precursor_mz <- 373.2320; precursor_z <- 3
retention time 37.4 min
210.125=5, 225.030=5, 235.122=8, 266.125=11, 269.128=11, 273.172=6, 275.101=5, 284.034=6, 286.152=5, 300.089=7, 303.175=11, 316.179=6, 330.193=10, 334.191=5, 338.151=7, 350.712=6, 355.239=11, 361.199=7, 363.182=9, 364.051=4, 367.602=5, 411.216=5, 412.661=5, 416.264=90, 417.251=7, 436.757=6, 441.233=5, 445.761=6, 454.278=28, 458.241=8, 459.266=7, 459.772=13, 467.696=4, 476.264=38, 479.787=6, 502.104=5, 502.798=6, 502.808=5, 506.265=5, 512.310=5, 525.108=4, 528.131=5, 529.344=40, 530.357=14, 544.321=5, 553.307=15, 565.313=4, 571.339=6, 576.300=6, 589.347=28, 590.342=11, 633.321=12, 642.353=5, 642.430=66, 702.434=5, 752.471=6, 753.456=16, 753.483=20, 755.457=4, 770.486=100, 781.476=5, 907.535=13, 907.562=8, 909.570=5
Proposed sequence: LPHQLLLQR
Probability correct: 0.99
Elemental formula: C51H88N16O12
Calculated mass: 1116.6768 Da
Mass error: -2.3 ppm
Backbone bonds with an ion: 7 of 8
Protein match: SH3 and multiple ankyrin repeat domains protein 3 (SHANK3, Q9BYB0)
Position in protein: 471-479
Protein's organism: Homo sapiens
Neutral mass: 1116.674 Da
Specificity: one end was not made by the enzyme
Order not fixed by the main ion series: Q8-R9
Matched peaks:
| m/z | ion |
|---|---|
| 303.18 | y2+ |
| 416.26 | y3+ |
| 529.34 | y4+ |
| 642.43 | y5+ |
| 770.49 | y6+ |
| 907.54 | y7+ |
| 454.28 | y7++ |
| 502.81 | y8++ |
| 476.26 | b4+ |
| 589.35 | b5+ |
| 702.43 | b6+ |
| 286.15 | y2-NH3+ |
| 512.31 | y4-NH3+ |
| 753.46 | y6-NH3+ |
| 445.76 | y7-NH3++ |
| 330.19 | b3-H2O+ |
| 571.34 | b5-H2O+ |
| 266.13 | int HQ |

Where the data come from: The sample was sourced from Homo sapiens. The sample: material: cerebral cortex; clinical group: chronic traumatic encephalopathy; extract: sarkosyl-insoluble fraction. The digesting enzyme was trypsin. The mass spectrometer used for acquisition was timsTOF Pro.